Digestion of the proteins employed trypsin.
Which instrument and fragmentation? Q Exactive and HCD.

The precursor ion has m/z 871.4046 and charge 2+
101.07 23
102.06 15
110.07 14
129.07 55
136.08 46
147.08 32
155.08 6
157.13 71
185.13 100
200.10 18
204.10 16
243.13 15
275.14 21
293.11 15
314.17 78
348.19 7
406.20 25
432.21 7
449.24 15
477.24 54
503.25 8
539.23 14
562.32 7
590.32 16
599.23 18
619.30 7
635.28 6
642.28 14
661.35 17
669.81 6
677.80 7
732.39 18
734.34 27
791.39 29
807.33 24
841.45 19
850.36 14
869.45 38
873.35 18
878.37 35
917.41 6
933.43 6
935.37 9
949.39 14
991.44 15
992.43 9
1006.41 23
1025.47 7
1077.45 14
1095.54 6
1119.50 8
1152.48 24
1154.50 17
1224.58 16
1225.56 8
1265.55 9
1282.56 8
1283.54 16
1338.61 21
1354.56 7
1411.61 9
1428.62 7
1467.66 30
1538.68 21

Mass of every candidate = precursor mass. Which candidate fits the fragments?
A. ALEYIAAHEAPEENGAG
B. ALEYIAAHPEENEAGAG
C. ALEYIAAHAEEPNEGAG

B: ALEYIAAHPEENEAGAG. Matched fragment ions of the b and y series: 13 for A, 20 for B and 13 for C.

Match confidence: confident
Fragment ions: {"Imm-E": 102.06, "Imm-H": 110.07, "y2-H2O": 129.07, "Imm-Y": 136.08, "y2": 147.08, "a2": 157.13, "b2": 185.13, "internal AGA": 200.10, "y3": 204.10, "internal LE": 243.13, "y4": 275.14, "internal EY": 293.11, "b3": 314.17, "internal YIA": 348.19, "internal LEY": 406.20, "a4": 449.24, "b4": 477.24, "a5": 562.32, "b5": 590.32, "internal PEENE": 599.23, "b6": 661.35, "b12++": 669.81, "b7": 732.39, "b13++": 734.34, "a8": 841.45, "b8": 869.45, "y9": 873.35, "b10": 1095.54, "y12": 1152.48, "b11": 1224.58, "y13": 1265.55, "b12": 1338.61, "y14-NH3": 1411.61, "y14": 1428.62, "b13": 1467.66}